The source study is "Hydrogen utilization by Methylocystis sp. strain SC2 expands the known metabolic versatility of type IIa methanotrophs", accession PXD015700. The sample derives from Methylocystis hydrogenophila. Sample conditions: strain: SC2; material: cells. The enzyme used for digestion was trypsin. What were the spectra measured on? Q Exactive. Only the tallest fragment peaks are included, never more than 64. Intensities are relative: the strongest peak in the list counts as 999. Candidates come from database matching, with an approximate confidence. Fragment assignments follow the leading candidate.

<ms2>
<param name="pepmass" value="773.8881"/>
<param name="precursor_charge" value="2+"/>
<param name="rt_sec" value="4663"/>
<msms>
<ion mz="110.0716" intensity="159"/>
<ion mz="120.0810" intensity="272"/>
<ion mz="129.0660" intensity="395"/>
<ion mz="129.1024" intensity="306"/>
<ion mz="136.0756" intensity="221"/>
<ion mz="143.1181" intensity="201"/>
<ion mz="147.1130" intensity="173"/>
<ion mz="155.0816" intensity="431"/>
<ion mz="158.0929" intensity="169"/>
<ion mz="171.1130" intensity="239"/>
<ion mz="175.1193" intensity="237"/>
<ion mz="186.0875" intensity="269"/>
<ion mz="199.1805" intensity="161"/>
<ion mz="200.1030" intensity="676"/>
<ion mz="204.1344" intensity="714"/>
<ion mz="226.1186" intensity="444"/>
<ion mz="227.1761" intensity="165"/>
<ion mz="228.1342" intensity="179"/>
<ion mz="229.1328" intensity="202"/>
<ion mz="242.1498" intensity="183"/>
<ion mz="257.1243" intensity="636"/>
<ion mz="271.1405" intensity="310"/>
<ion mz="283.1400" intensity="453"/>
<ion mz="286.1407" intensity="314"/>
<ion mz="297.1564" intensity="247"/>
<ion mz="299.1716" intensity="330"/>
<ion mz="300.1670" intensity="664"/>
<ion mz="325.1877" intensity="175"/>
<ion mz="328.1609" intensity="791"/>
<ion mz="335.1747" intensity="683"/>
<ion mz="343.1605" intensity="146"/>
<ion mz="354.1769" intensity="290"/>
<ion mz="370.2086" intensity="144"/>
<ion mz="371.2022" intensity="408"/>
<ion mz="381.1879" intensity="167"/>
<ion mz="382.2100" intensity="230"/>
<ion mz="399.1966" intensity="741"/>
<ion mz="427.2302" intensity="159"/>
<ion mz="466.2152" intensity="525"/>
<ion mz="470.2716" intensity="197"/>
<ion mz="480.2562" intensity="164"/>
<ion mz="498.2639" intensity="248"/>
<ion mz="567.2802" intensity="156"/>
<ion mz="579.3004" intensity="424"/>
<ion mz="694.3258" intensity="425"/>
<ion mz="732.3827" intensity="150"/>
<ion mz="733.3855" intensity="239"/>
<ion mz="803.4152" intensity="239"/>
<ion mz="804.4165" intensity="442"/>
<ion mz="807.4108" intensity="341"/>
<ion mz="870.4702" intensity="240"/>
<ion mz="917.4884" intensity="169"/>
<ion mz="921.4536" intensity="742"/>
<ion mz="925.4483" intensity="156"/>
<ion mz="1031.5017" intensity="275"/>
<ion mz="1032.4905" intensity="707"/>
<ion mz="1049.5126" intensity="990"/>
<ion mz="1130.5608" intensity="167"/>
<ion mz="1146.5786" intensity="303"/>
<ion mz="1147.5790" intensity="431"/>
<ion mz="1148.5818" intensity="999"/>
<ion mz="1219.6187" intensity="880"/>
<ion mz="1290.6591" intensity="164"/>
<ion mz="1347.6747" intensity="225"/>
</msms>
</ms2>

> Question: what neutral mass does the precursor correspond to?
Evaluating 2 × (m/z − 1.00728) gives 1545.762 Da.

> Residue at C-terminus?
Residue: lysine (K).

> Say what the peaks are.
147.1130 y1 +K, 204.1344 y2 +G, 335.1747 y3 +M, 466.2152 y4 +M, 579.3004 y5 +L, 694.3258 y6 +D, 807.4108 y7 +L, 921.4536 y8 +N, 1049.5126 y9 +Q, 1148.5818 y10 +V, 1219.6187 y11 +A, 1290.6591 y12 +A, 1347.6747 y13 +G, 129.0660 b2 +GA, 200.1030 b3 +A, 257.1243 b4 +G, 328.1609 b5 +A, 399.1966 b6 +A, 498.2639 b7 +V, 129.1024 y1-H2O, 1031.5017 y9-H2O, 1032.4905 y9-NH3, 1130.5608 y10-H2O, 381.1879 b6-H2O, 480.2562 b7-H2O, 300.1670 a5, 371.2022 a6, 470.2716 a7, 143.1181 internal-AV-CO, 171.1130 internal-AV, 228.1342 internal-VQ, 242.1498 internal-AAV, 271.1405 internal-AAGA, 299.1716 internal-AVQ, 343.1605 internal-NLD, 370.2086 internal-AAVQ

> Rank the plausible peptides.
#1 GAAGAAVQNLDLMMGK [0.99]

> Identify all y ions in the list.
y1, y2, y3, y4, y5, y6, y7, y8, y9, y10, y11, y12 and y13.

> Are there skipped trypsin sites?
None were missed.

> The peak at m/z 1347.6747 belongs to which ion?
The annotation at m/z 1347.6747 is y13, which stands for the last 13 residues (GAAVQNLDLMMGK), charge 1+.

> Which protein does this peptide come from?
N-acetyl-gamma-glutamyl-phosphate reductase (argC, A0A3G8M4K8, Methylocystis rosea), residues 294 to 309.